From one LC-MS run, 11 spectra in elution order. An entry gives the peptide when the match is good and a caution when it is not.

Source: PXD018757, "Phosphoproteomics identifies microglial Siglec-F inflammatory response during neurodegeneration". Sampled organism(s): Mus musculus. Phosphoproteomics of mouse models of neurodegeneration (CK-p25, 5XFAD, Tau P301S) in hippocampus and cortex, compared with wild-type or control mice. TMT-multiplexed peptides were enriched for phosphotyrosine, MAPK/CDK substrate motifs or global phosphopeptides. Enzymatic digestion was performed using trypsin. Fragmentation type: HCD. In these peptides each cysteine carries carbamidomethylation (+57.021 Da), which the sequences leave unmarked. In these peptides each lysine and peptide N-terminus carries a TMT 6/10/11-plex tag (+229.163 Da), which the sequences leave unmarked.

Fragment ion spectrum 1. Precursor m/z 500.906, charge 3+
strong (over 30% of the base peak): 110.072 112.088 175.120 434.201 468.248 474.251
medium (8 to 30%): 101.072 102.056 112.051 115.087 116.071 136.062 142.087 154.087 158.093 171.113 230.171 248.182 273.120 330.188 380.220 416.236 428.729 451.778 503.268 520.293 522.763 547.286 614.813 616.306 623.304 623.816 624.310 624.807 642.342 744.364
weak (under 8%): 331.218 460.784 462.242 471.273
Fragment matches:
175.120: y1 +R
434.201: y4 +GSD
547.286: y5 +L
416.236: b2 +EG
503.268: b3 +S
330.188: b4 2+ +R
158.093: y1-NH3
273.120: y2-NH3
616.306: y6-H3PO4
744.364: y7-H3PO4
522.763: y10-H3PO4 2+
642.342: b4-NH3
428.729: b6-H3PO4 2+
614.813: b10-H3PO4 2+
331.218: a1
468.248: p-H3PO4 3+
171.113: int LG
101.072: imm(Q)
102.056: imm(E)
112.088: imm(R-NH3)
230.171: cleaved tag
Peptide: EGSRQS(ph)LGSDR, confident, 99%
Monoisotopic mass: 1499.6932 Da; Backbone bonds with an ion: 6 of 10; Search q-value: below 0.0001; Source protein: ubiquitinyl hydrolase 1 (Usp31, E9Q6Y8); Species: Mus musculus; Precursor neutral mass: 1499.696 Da; Residues the ladder does not order: E1-G2, Q5-S6, G8-D10

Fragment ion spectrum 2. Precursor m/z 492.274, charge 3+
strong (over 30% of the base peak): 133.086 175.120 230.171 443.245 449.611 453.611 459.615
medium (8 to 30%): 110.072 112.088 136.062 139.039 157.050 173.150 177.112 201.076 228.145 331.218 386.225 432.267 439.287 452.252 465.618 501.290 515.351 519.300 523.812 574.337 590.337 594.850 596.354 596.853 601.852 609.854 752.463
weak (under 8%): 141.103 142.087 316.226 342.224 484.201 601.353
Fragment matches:
175.120: y1 +R
316.226: y3 2+ +VK
443.245: y5 2+ +SS(ph)
331.218: b1 +T
432.267: b2 +T
519.300: b3 +S
590.337: b4 +A
515.351: y2-NH3
523.812: y8-H3PO4 2+
501.290: b3-H2O
459.615: p-H3PO4 3+
112.088: imm(R-NH3)
230.171: cleaved tag
Peptide: TTSASS(ph)VKR, tentative, 60%; alternatively TTSAS(ph)SVKR, tentative, 40%
The site of the modification is ambiguous.
Source protein: Microtubule-associated protein 4 (Map4, P27546); Species: Mus musculus; Precursor neutral mass: 1473.800 Da

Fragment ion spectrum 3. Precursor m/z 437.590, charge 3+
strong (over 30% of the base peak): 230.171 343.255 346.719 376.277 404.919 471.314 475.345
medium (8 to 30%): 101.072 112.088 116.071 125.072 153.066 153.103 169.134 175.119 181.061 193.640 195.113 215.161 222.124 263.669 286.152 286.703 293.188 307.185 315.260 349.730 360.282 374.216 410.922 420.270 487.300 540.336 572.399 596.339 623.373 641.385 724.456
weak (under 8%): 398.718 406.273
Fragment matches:
376.277: y1 +K
475.345: y2 +V
572.399: y3 +P
286.703: y3 2+
343.255: b1 +I
471.314: b2 +Q
540.336: b3-H2O
641.385: b4-H3PO4
315.260: a1
101.072: imm(Q)
230.171: cleaved tag
Peptide: IQST(ph)PVK, tentative, 50%; alternatively IQS(ph)TPVK, tentative, 45%
The site of the modification is ambiguous.
Source protein: Ras-related protein Rab-1A (Rab1a, P62821); Species: Mus musculus; Precursor neutral mass: 1309.748 Da

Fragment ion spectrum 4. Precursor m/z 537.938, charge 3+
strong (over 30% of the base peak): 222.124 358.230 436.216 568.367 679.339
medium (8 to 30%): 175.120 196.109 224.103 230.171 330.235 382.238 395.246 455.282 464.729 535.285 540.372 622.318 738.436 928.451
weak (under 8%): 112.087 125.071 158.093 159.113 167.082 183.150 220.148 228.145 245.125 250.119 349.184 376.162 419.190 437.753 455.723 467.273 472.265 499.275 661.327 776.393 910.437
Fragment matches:
175.120: y1 +R
349.184: y3 +SS
436.216: y4 +S
535.285: y5 +V
622.318: y6 +S
679.339: y7 +G
776.393: y8 +P
358.230: b1 +Q
455.282: b2 +P
568.367: b3 +L
158.093: y1-NH3
245.125: y2-NH3
419.190: y4-NH3
661.327: y7-H2O
738.436: b5-H3PO4
330.235: a1
540.372: a3
112.087: imm(R-NH3)
230.171: cleaved tag
Peptide: QPLTS(ph)PGSVSSSR, leaning, 80%; alternatively QPLT(ph)SPGSVSSSR, doubtful, 20%
The site of the modification is ambiguous.
Source protein: Dematin (Dmtn, Q9WV69); Species: Mus musculus; Precursor neutral mass: 1610.792 Da

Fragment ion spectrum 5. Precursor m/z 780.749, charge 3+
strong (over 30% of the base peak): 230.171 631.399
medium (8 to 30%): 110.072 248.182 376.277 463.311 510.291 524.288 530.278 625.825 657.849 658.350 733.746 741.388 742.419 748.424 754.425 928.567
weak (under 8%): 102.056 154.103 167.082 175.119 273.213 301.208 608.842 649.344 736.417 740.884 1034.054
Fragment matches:
376.277: y1 +K
463.311: y2 +S
631.399: y4 +PA
928.567: y7 +PSL
301.208: b1 +A
530.278: b4 +GGD
524.288: b6 2+ +CK
657.849: b9-H3PO4 2+
273.213: a1
230.171: cleaved tag
658.350: b9-H3PO4 2+ iso1
Peptide: AGGDCKPTS(ph)PSLPASK, leaning, 80%; alternatively AGGDCKPT(ph)SPSLPASK, doubtful, 10%
The site of the modification is ambiguous.
Precursor neutral mass: 2339.225 Da

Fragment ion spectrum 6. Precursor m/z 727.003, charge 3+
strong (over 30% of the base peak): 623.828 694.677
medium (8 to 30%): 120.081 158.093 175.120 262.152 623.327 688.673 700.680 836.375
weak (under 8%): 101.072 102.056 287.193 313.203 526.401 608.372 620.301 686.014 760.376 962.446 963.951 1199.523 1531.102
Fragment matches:
175.120: y1 +R
262.152: y2 +S
620.301: y5 +TQE
836.375: y7 +SE
1199.523: y10 +TFD
287.193: b1 +G
158.093: y1-NH3
313.203: b4-H3PO4 2+
623.327: b9-H3PO4 2+
101.072: imm(Q)
102.056: imm(E)
120.081: imm(F)
Peptide: GLS(ph)RQETFDSETQESR, fairly confident, 90%
Monoisotopic mass: 2177.9793 Da; Backbone bonds with an ion: 6 of 15; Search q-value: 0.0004; Source protein: Voltage-dependent L-type calcium channel subunit beta-2 (Cacnb2, Q8CC27); Species: Mus musculus; Precursor neutral mass: 2177.987 Da; Residues the ladder does not order: L2-E6, T7-D9, S10-E11, T12-E14

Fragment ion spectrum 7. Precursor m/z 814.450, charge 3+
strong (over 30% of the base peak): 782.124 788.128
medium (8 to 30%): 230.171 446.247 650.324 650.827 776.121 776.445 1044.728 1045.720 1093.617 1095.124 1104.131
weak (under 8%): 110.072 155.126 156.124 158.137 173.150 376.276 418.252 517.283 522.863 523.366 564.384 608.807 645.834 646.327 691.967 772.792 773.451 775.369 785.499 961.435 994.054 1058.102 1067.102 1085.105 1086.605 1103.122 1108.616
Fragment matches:
376.276: y1 +K
1044.728: y5
522.863: y5 2+
446.247: b2 +SE
517.283: b3 +A
646.327: b4 +E
775.369: b5 +E
961.435: b7 +GE
608.807: b9 2+ +VR
564.384: y6-H3PO4 2+
691.967: y8-H3PO4 2+
650.324: b10-H3PO4 2+
418.252: a2
230.171: cleaved tag
523.366: y5 2+ iso1
650.827: b10-H3PO4 2+ iso1
Peptide: SEAEEGEVRT(ph)PTKIK, confident, 99%
Monoisotopic mass: 2440.3183 Da; Backbone bonds with an ion: 8 of 14; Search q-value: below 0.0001; Source protein: Band 4.1-like protein 1 (Epb41l1, Q9Z2H5); Species: Mus musculus; Precursor neutral mass: 2440.328 Da; Residues the ladder does not order: S1-E2, G6-E7, V8-R9, P11-I14

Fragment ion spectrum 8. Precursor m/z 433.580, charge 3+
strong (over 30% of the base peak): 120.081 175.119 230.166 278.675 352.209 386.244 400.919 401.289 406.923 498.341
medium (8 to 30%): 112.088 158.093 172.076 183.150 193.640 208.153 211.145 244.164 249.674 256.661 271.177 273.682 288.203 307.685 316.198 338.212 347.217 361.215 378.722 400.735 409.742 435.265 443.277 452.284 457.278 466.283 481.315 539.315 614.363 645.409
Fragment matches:
175.119: y1 +R
288.203: y2 +I
401.289: y3 +L
498.341: y4 +P
249.674: y4 2+
645.409: y5 +F
193.640: b1 2+ +R
244.164: b2 2+ +T
158.093: y1-NH3
271.177: y2-NH3
481.315: y4-NH3
278.675: b3-H3PO4 2+
352.209: b4-H3PO4 2+
400.735: b5-H3PO4 2+
457.278: b6-H3PO4 2+
400.919: p-H3PO4 3+
183.150: int PL-CO
211.145: int PL
112.088: imm(R-NH3)
120.081: imm(F)
Peptide: RTS(ph)FPLIR, fairly confident, 95%; alternatively RT(ph)SFPLIR, doubtful, 5%
The site of the modification is ambiguous.
Monoisotopic mass: 1297.7111 Da; Backbone bonds with an ion: 7 of 7; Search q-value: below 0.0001; Source protein: SUN domain-containing ossification factor (Suco, Q8C341); Species: Mus musculus; Precursor neutral mass: 1297.718 Da; Residues the ladder does not order: none

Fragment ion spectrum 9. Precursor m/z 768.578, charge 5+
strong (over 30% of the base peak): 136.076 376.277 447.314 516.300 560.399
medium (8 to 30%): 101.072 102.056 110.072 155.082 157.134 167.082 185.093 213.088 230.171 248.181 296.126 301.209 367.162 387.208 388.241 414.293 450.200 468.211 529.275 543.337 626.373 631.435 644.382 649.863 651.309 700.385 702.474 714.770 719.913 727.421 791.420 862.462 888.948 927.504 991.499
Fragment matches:
376.277: y1 +K
447.314: y2 +A
560.399: y3 +L
631.435: y4 +A
702.474: y5 +A
649.863: y11 2+
700.385: y12 2+ +T
301.209: b1 +A
414.293: b2 +L
543.337: b3 +E
644.382: b4 +T
791.420: b5 +M(ox)
862.462: b6 +A
991.499: b7 +E
626.373: b4-H2O
727.421: b5-CH4SO
927.504: b7-CH4SO
155.082: int PG
167.082: int PS-H2O
185.093: int PS
213.088: int PD
367.162: int PGPD
468.211: int PGPDT
101.072: imm(Q)
102.056: imm(E)
110.072: imm(H)
230.171: cleaved tag
Peptide: ALETM(ox)AEQTTDVVHS(ph)PSTDTTPGPDTEAALAK, tentative, 40%; alternatively ALETM(ox)AEQTTDVVHSPSTDTT(ph)PGPDTEAALAK, doubtful, 15%; alternatively ALETM(ox)AEQT(ph)TDVVHSPSTDTTPGPDTEAALAK, doubtful, 10%; alternatively ALETM(ox)AEQTTDVVHSPS(ph)TDTTPGPDTEAALAK, doubtful, 10%
The site of the modification is ambiguous.
Precursor neutral mass: 3837.854 Da

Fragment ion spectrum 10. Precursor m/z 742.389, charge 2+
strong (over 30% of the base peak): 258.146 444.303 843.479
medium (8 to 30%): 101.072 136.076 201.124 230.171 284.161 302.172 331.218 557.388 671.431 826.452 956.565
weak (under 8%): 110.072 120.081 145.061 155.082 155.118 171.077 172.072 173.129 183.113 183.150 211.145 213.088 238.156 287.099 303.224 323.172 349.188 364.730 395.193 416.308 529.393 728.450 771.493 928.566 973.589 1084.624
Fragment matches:
331.218: b1 +T
444.303: b2 +L
557.388: b3 +L
671.431: b4 +N
728.450: b5 +G
843.479: b6 +D
956.565: b7 +L
1084.624: b8 +Q
201.124: y2-H3PO4
302.172: y3-H3PO4
826.452: b6-NH3
303.224: a1
416.308: a2
529.393: a3
928.566: a7
172.072: int NG
287.099: int NGD
101.072: imm(Q)
230.171: cleaved tag
Peptide: TLLNGDLQTS(ph)I, fairly confident, 85%; alternatively TLLNGDLQT(ph)SI, doubtful, 15%
The site of the modification is ambiguous.
Monoisotopic mass: 1482.7534 Da; Backbone bonds with an ion: 8 of 10; Source protein: Somatostatin receptor type 2 (Sstr2, P30875); Species: Mus musculus; Precursor neutral mass: 1482.763 Da; Residues the ladder does not order: T9-I11

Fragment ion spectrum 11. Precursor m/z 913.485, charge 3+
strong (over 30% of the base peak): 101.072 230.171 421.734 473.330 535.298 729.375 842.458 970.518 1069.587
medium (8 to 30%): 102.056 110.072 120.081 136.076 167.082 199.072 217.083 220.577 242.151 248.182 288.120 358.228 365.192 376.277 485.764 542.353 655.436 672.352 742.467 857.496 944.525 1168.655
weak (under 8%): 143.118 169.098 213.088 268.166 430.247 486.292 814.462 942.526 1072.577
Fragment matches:
376.277: y1 +K
473.330: y2 +P
358.228: b1 +Q
486.292: b2 +Q
672.352: b4 +GE
729.375: b5 +G
842.458: b6 +L
970.518: b7 +Q
1069.587: b8 +V
1168.655: b9 +V
542.353: y3-H3PO4
655.436: y4-H3PO4
742.467: y5-H3PO4
857.496: y6-H3PO4
944.525: y7-H3PO4
1072.577: y8-H3PO4
814.462: a6
942.526: a7
199.072: int SE-H2O
217.083: int SE
242.151: int LQ
288.120: int SEA
101.072: imm(Q)
102.056: imm(E)
230.171: cleaved tag
Peptide: QQGEGLQVVSEALQSDSIS(ph)PK, fairly confident, 90%
Monoisotopic mass: 2737.3941 Da; Backbone bonds with an ion: 10 of 20; Source protein: Protein unc-80 homolog (Unc80, Q8BLN6); Species: Mus musculus; Precursor neutral mass: 2737.433 Da; Residues the ladder does not order: G3-E4, S10-S19